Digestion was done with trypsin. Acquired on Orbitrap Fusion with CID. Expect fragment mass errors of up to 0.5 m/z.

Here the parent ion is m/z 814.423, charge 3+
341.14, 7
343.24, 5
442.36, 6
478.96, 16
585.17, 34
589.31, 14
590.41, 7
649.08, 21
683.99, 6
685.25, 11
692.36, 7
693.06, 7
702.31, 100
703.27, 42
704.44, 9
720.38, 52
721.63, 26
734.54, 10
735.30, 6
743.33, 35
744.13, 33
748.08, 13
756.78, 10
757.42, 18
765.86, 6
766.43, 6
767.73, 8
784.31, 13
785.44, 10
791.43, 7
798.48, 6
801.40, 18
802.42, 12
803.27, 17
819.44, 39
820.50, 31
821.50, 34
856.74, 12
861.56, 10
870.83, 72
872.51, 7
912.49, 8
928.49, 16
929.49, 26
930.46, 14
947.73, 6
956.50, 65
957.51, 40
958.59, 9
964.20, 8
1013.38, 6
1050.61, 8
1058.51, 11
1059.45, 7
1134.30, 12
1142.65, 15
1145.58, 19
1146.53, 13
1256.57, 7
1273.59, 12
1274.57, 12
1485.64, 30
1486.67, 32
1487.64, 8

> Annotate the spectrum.
y6 (702.31); y7 +V (801.40); y8 +Q (929.49); y9 +E (1058.51); y10 +S (1145.58); y11 +Q (1273.59); y13 +PD (1485.64); y13(2+) (743.33); b1 +[TMT6plex]-I (343.24); b2 +V (442.36); b3 +F (589.31); b4 +M (720.38); b5 +V (819.44); b6 +H (956.50); b6(2+) (478.96); b8(2+) +PD (585.17); b9(2+) +Q (649.08); b11(2+) +SE (756.78); b13(2+) +QV (870.83); b15(2+) +PG (947.73); b18(2+) +MIE (1134.30); y6-17 (685.25); y7-17 (784.31); y8-17 (912.49); y11-17 (1256.57); y13-18(2+) (734.54); b11-18(2+) (748.08); a5 (791.43); a6 (928.49); y15(2+) or b13-18(2+) (861.56); b3 iso1 (590.41); y6 iso1 (703.27); y8 iso1 (930.46); b6 iso1 (957.51); y9 iso1 (1059.45); y10 iso1 (1146.53); y13 iso1 (1486.67)

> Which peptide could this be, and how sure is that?
[TMT6plex]-IVFMVHPDQSEQVPGMIER
Match confidence: 0.99

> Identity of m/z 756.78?
For m/z 756.78, the assignment is b11(2+): the first 11 residues (IVFMVHPDQSE), charge 2+.

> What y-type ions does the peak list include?
y6, y7, y8, y9, y10, y11 and y13.